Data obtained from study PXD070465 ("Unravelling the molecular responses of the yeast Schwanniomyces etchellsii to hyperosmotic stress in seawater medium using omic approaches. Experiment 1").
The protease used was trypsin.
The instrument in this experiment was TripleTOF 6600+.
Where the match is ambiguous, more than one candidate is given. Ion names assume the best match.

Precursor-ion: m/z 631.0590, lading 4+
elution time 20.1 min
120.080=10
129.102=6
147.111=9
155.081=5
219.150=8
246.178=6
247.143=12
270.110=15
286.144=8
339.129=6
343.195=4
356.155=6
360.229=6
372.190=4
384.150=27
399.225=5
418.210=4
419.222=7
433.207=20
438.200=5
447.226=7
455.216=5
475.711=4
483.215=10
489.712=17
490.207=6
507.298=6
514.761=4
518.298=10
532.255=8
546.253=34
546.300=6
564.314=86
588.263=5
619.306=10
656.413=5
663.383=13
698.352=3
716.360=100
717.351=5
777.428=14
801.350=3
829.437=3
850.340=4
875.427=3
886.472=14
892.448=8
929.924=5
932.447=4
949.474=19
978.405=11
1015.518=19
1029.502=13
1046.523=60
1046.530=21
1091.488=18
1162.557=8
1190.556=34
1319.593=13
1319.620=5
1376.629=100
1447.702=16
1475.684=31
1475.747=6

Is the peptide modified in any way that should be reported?
No, nothing to report.

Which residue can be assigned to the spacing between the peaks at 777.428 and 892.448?
Taking the difference yields 115.020, in agreement with aspartate (D), residue mass 115.027.

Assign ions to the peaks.
* 147.111 = y1 +K
* 246.178 = y2 +V
* 360.229 = y3 +N
* 507.298 = y4 +F
* 564.314 = y5 +G
* 663.383 = y6 +V
* 777.428 = y7 +N
* 892.448 = y8 +D
* 949.474 = y9 +G
* 1046.523 = y10 +P
* 850.340 = b7
* 978.405 = b8 +Q
* 489.712 = b8++
* 1091.488 = b9 +L
* 546.253 = b9++
* 1190.556 = b10 +V
* 1319.593 = b11 +E
* 1376.629 = b12 +G
* 1475.684 = b13 +V
* 929.924 = b17++
* 129.102 = y1-H2O
* 343.195 = y3-NH3
* 875.427 = y8-NH3
* 932.447 = y9-NH3
* 1029.502 = y10-NH3
* 514.761 = y10-H2O++
* 1162.557 = a10
* 1447.702 = a13
* 155.081 = internal PG
* 270.110 = internal PGD
* 384.150 = internal PGDN
* 399.225 = internal LVEG
* 418.210 = internal NVGF
* 483.215 = internal PGDNV
* 120.080 = immonium F

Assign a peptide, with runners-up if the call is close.
#1 SVEMHHEQLVEGVPGDNVGFNVK, probability 99%

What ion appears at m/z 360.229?
The signal at m/z 360.229 is annotated y3: the last 3 residues (NVK), charge 1+.